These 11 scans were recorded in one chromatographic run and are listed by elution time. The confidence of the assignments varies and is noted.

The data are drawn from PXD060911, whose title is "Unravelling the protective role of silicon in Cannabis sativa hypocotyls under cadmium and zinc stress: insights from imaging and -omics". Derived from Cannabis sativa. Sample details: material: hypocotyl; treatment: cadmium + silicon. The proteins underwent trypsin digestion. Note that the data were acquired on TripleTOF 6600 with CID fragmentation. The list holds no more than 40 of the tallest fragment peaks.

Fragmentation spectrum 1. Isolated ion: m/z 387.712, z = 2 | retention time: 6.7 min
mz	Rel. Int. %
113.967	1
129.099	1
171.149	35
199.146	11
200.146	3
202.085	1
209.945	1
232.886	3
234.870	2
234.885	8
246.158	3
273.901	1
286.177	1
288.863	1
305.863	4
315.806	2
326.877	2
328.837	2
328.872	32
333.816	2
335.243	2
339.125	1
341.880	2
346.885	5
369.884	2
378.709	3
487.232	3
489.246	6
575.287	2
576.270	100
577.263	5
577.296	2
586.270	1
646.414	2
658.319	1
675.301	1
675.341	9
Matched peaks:
246.16  y2
489.25  y4
576.27  y5
675.34  y6
199.15  b2
286.18  b3
658.32  y6-NH3
171.15  a2
378.71  parent-H2O^2
202.09  int(SN)
Plausible peptides:
- VVSNEAR 50%

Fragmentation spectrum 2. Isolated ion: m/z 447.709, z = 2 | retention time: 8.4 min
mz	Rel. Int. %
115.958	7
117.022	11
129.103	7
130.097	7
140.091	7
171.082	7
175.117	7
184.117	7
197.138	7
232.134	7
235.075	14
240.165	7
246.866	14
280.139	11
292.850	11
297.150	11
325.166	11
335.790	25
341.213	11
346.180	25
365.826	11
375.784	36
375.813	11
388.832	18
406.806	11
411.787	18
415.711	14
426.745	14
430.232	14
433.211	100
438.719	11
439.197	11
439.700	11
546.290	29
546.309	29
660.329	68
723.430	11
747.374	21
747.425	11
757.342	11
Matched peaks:
175.12  y1
346.18  y4
433.21  y5
546.31  y6
660.33  y7
747.37  y8
235.08  b2
439.20  parent-NH3^2
439.70  parent-NH3^2+i
Plausible peptides:
- M(+15.99)SNISGGGR 95%
Bond coverage: 6 of 8

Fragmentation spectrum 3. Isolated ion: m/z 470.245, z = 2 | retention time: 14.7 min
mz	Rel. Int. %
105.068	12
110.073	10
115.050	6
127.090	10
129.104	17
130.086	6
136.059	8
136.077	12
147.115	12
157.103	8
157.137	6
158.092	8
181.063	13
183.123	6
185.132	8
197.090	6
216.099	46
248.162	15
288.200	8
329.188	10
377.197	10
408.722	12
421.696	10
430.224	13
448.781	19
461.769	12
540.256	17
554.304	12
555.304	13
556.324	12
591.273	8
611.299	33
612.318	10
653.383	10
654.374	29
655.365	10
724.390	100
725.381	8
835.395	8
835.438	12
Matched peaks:
147.12  y1
248.16  y2
377.20  y3
540.26  y4
611.30  y5
724.39  y6
216.10  b2
329.19  b3
129.10  y1-H2O
130.09  y1-NH3
136.08  immonium Y
Plausible peptides:
- SQLAYETK 95%
Bond coverage: 6 of 7

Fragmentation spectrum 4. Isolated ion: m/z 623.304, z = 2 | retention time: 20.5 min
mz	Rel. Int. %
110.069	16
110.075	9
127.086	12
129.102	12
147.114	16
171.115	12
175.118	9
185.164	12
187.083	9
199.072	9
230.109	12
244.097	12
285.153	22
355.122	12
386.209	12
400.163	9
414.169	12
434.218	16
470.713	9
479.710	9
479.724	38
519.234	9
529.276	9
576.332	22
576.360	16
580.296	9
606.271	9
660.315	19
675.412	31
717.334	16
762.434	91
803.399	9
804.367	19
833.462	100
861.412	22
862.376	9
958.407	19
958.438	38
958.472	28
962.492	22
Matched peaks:
175.12  y1
434.22  y3
660.32  y5
717.33  y6
804.37  y7
958.44  y9
479.72  y9^2
470.71  y9-H2O^2
Plausible peptides:
- SSLPGSGPEMQR 95%
Bond coverage: 6 of 11

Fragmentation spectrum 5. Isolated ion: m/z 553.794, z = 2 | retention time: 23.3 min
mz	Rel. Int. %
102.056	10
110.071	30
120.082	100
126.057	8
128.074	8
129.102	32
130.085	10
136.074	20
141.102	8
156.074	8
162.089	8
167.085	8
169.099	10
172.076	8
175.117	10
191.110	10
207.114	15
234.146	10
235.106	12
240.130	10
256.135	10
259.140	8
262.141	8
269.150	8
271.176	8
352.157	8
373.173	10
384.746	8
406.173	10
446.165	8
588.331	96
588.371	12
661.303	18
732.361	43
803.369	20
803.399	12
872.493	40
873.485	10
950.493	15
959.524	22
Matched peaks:
234.15  y2
588.33  y6
872.49  y9
959.52  y10
235.11  b2
406.17  b4
129.10  y1-H2O
130.09  y1-NH3
207.11  a2
141.10  int(PA-CO)
169.10  int(PA)
120.08  immonium F
Plausible peptides:
- FSGNIPASVSK 70%

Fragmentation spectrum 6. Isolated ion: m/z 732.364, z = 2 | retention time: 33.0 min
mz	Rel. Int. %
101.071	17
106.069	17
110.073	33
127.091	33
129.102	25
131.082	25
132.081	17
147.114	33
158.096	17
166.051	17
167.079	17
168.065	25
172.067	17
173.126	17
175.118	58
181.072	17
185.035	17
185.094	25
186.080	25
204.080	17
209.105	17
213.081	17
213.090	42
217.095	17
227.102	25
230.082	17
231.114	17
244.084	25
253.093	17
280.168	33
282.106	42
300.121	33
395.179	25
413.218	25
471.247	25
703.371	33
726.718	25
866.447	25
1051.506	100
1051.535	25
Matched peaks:
147.11  y1
703.37  y7
866.45  y8
1051.51  y10
213.09  b2
300.12  b3
129.10  y1-H2O
282.11  b3-H2O
185.09  a2
101.07  immonium Q
Plausible peptides:
- DPSLGQYVNSANAK 90%
Bond coverage: 6 of 13 | Source protein: Bifunctional inhibitor/plant lipid transfer protein/seed storage helical domain-containing protein (G4B88_011937, A0A7J6HCF3)

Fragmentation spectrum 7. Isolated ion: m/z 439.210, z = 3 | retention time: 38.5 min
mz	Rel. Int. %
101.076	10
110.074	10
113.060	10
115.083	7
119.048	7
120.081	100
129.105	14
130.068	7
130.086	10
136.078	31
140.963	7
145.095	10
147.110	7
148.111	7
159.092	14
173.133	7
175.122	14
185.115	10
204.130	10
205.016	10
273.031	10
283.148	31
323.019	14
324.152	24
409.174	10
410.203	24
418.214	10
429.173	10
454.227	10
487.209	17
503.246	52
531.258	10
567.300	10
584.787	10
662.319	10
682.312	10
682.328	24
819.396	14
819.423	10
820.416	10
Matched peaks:
147.11  y1
454.23  y4
682.33  y6
819.40  y7
410.20  y7^2
503.25  y8^2
130.09  y1-NH3
283.15  a2
487.21  int(YWH)
110.07  immonium H
120.08  immonium F
136.08  immonium Y
159.09  immonium W
Plausible peptides:
- FYWHDIYSGK 90%
Bond coverage: 5 of 9

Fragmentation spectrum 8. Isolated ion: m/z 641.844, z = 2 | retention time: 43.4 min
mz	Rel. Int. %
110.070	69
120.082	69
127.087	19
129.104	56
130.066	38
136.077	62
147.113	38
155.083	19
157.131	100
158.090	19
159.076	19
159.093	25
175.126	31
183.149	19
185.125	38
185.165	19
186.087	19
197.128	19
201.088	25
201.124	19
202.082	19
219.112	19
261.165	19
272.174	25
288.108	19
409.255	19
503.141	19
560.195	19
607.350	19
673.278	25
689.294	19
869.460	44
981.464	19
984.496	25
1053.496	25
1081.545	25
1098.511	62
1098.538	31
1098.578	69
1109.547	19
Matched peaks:
147.11  y1
869.46  y7
984.50  y8
1098.54  y9
185.13  b2
157.13  a2
120.08  immonium F
136.08  immonium Y
Plausible peptides:
- AINDEAFLYVK 65%

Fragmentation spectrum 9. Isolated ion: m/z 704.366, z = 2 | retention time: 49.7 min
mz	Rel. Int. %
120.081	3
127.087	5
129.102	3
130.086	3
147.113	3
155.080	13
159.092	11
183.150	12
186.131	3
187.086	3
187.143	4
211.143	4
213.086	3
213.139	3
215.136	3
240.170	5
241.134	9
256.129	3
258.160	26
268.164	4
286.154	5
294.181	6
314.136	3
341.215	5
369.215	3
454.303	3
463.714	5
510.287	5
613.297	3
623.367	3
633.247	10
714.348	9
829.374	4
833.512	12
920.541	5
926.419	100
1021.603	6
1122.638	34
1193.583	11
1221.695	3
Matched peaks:
147.11  y1
294.18  y2
613.30  y5
714.35  y6
829.37  y7
926.42  y8
463.71  y8^2
1193.58  y11
215.14  b2
369.22  b4
129.10  y1-H2O
130.09  y1-NH3
187.14  a2
127.09  int(GP-CO)
155.08  int(GP)
183.15  int(PI-CO)
211.14  int(PI)
213.09  int(PD)
256.13  int(TGP)
268.16  int(GPI)
314.14  int(PDT)
633.25  int(PDTFGD)
120.08  immonium F
Plausible peptides:
- LTGPIPDTFGDFK 95%
Bond coverage: 8 of 12

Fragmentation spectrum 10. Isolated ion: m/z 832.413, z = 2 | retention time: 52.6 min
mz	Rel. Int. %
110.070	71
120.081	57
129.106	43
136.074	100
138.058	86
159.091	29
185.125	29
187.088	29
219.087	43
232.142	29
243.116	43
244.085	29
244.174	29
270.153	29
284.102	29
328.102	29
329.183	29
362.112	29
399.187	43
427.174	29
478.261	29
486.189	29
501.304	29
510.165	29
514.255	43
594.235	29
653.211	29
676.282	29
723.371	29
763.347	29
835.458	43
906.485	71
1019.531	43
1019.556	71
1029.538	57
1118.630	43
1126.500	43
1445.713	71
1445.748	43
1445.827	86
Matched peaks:
835.46  y7
906.49  y8
1019.56  y9
1118.63  y10
1445.75  y13
723.37  y13^2
329.18  int(QIS)
120.08  immonium F
Plausible peptides:
- AM(+15.99)PDDVLANAFQISR 85%
Bond coverage: 5 of 14

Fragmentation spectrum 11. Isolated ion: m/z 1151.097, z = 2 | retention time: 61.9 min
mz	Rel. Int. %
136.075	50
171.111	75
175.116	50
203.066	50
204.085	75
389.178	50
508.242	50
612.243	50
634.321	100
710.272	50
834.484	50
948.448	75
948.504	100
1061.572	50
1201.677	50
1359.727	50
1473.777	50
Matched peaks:
175.12  y1
634.32  y5
1061.57  y9
1359.73  y12
1473.78  y13
171.11  b2
Plausible peptides:
- GLLSENDVNNALINTVTVQMR 90%
Bond coverage: 6 of 20